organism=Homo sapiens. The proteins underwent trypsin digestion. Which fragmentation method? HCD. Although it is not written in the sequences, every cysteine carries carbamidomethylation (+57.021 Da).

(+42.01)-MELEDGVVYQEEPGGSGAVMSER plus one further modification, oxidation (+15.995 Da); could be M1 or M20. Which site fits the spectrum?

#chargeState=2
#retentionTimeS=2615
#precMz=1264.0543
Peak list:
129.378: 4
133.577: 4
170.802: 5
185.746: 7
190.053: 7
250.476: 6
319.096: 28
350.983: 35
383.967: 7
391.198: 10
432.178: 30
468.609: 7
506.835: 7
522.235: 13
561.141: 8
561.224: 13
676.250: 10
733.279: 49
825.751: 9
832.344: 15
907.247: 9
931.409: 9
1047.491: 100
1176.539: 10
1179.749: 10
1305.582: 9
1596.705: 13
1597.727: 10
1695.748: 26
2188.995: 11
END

It is M1, and not M20, that fits b3 at 432.178, b6 at 733.279 and y11 at 1047.491. The modification lies on M1, hence (+42.01)-M(+15.99)ELEDGVVYQEEPGGSGAVMSER.

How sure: 0.99
Ion assignments:
ion	m/z
b1	190.053
b2	319.096
y3	391.198
b3	432.178
y4	522.235
b4	561.224
b5	676.250
b6	733.279
b7	832.344
b8	931.409
y11	1047.491
y12	1176.539
y13	1305.582
y15	1596.705
y16	1695.748